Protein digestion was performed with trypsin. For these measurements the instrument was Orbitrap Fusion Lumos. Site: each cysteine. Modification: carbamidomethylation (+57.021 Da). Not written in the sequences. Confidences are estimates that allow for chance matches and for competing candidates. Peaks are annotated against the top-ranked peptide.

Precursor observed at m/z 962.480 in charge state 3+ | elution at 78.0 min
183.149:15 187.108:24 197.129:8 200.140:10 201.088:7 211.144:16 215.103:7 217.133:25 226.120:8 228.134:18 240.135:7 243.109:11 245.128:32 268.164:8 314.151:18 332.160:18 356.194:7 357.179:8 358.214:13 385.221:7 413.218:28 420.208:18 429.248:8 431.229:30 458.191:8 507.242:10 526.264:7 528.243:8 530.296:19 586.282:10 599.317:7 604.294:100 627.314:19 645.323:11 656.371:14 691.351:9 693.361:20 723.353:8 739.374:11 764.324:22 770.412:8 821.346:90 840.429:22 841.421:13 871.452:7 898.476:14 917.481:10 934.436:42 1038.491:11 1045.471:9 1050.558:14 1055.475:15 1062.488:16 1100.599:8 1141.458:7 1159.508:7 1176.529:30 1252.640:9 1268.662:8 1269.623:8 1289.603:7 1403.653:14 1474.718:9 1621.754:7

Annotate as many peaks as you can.
420.21 is y4; 507.24 is y5; 604.29 is y6; 764.32 is y7; 821.35 is y8; 934.44 is y9; 1062.49 is y10; 1176.53 is y11; 1289.60 is y12; 1403.65 is y13; 1621.75 is y15; 215.10 is b2; 645.32 is b6; 586.28 is y6-H2O; 1045.47 is y10-NH3; 1159.51 is y11-NH3; 528.24 is b5-H2O; 627.31 is b6-H2O; 187.11 is a2; 183.15 is int(PL-CO); 197.13 is int(VP); 200.14 is int(NL-CO); 211.14 is int(PL); 217.13 is int(PF-CO); 228.13 is int(NL); 243.11 is int(NQ); 245.13 is int(PF); 314.15 is int(PFS-H2O); 332.16 is int(PFS); 356.19 is int(LNQ); 358.21 is int(FPL); 429.25 is int(PLFA); 431.23 is int(VPFS); 458.19 is int(PSSGE); 530.30 is int(PFSVV); 693.36 is int(PFSVVY)

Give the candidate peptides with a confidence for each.
DVPFSVVYFPLFANLNQLGCPSSGEK (confident)